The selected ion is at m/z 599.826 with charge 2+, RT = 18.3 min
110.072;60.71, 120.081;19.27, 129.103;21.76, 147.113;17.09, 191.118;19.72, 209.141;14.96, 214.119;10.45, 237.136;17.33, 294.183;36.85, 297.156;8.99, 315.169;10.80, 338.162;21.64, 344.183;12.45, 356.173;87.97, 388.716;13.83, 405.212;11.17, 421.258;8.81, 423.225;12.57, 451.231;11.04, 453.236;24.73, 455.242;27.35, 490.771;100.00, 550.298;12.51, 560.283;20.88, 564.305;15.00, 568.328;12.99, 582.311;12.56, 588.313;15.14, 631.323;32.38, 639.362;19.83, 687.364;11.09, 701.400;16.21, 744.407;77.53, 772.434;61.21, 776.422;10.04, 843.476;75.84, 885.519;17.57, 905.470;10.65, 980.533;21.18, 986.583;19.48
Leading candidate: AFHVLAHEFK
ID confidence: near certain
Lower-ranked matches: nothing close
Elemental formula: C58H83N15O13
Share of listed intensity explained: 80%
Bond coverage: 9 of 9
Observed mass: 1197.637 Da
Order taken from the database: none
Fragment annotation: 110.072 immonium H | 120.081 immonium F | 129.103 y1-H2O | 147.113 y1 | 191.118 a2 | 209.141 int HV-CO | 237.136 int HV | 294.183 y2 | 338.162 b3-H2O | 356.173 b3 | 388.716 b7++ | 405.212 y3-H2O | 421.258 int HVLA | 423.225 y3 | 451.231 int LAHE | 453.236 b8++ | 455.242 b4 | 490.771 y8++ | 560.283 y4 | 564.305 y9++ | 568.328 b5 | 631.323 y5 | 639.362 b6 | 744.407 y6 | 776.422 b7 | 843.476 y7 | 905.470 b8 | 980.533 y8

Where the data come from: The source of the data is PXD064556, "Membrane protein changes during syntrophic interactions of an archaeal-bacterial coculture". Species in the dataset: Nitratidesulfovibrio vulgaris str. Hildenborough and Methanococcus maripaludis S2. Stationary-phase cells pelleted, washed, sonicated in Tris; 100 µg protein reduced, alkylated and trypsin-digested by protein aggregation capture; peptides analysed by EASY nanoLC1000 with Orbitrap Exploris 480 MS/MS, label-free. The sample: material: whole cells; medium: CCMA medium, anaerobic, 37 °C; time: stationary phase. Protein cleavage by trypsin. Fragmentation: HCD; instrument: Orbitrap Exploris 480.